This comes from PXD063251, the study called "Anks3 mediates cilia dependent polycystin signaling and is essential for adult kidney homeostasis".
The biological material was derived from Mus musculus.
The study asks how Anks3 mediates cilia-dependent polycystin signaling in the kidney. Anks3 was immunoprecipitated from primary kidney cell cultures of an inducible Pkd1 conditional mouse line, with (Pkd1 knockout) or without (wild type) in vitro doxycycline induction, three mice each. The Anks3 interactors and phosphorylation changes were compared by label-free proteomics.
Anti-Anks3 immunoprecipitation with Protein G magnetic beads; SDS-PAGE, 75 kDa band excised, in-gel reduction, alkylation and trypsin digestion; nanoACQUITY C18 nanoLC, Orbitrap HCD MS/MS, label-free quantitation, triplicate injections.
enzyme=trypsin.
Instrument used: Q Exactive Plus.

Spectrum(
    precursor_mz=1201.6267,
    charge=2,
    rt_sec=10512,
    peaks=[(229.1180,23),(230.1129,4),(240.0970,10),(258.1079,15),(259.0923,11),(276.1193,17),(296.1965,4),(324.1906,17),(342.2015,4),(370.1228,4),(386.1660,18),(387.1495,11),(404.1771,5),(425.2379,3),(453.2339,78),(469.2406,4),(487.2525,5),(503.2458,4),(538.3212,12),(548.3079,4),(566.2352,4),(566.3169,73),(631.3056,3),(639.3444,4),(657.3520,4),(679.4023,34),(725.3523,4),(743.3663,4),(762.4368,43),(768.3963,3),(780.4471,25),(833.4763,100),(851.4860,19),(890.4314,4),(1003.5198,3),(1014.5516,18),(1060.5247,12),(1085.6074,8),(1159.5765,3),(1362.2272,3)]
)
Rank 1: [Gln->pyro-Glu]-QIVEILTAYASAVGIGTTQVQQE (secure, 99%)
Molecular formula: C106H172N26O37; Precursor mass error: +0.5 ppm; Intensity explained: 90%; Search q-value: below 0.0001; Taxon: Mus musculus; Measured neutral mass: 2401.239 Da; Residues whose order the peaks leave open: Q1-V3, A10-V13, G14-I15, G16-T18, Q22-E23
Peak labels: {"y2": 276.1193, "y3": 404.1771, "y4": 503.2458, "y5": 631.3056, "y8": 890.4314, "y10": 1060.5247, "b3": 324.1906, "b4": 453.2339, "b5": 566.3169, "b6": 679.4023, "b7": 780.4471, "b8": 851.4860, "b9": 1014.5516, "y2-H2O": 258.1079, "y2-NH3": 259.0923, "y3-H2O": 386.1660, "y3-NH3": 387.1495, "b5-H2O": 548.3079, "b7-H2O": 762.4368, "b8-H2O": 833.4763, "a3": 296.1965, "a4": 425.2379, "a5": 538.3212, "internal VE": 229.1180, "internal TQ": 230.1129, "internal IVE": 342.2015}